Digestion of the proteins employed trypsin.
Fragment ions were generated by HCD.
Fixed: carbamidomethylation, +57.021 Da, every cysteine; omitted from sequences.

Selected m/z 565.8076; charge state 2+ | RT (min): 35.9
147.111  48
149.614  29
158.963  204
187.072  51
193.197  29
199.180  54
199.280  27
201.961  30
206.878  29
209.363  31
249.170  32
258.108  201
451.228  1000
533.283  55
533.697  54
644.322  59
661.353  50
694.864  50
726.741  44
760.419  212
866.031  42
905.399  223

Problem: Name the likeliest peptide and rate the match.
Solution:
1) ADAIVQEEKK [99%]

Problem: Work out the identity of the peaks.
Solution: 760.419 (y6); 258.108 (b3); 644.322 (y5-NH3); 533.283 (y4); 187.072 (b2); 661.353 (y5); 147.111 (y1)

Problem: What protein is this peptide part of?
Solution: Ribonuclease Y 2 (rny2, Q6ML54, Bdellovibrio bacteriovorus), residues 96 to 105.